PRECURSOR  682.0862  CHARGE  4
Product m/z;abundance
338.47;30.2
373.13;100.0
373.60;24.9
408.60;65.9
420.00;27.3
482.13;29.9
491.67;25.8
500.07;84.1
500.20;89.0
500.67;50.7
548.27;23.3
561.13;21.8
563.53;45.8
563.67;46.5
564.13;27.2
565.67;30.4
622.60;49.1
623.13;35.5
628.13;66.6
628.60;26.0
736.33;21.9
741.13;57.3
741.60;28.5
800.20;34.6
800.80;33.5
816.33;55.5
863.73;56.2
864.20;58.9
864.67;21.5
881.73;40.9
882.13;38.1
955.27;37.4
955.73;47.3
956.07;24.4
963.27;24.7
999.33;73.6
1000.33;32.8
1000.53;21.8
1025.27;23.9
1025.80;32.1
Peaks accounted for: 420.00: b1, 548.27: b2, 561.13: y4, 622.60: y10(2+), 736.33: y12(2+), 741.60: b10(2+), 800.20: y13(2+), 816.33: b5, 864.20: b12(2+), 881.73: y14(2+), 955.73: y15(2+), 963.27: b6, 999.33: y8, 1000.33: y8+i, 1025.80: y17(2+) or b15(2+)
Rank 1: (+304.21)-DQQS(-18.01)AFYEILNMPNLNEEQR (moderate, 80%); else (+304.21)-D(-18.01)QQSAFYEILNMPNLNEEQR (very weak, 5%)
Localization is not certain.
Protein match: Immunoglobulin G-binding protein A (spa, P38507)
Species: Staphylococcus aureus

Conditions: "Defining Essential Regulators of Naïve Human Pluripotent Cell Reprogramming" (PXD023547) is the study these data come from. Sample organism: Homo sapiens. The peptides result from digestion with trypsin. Which instrument and fragmentation? Orbitrap Fusion Lumos and CID. Fragment masses are of low resolution, good to about 0.5 m/z.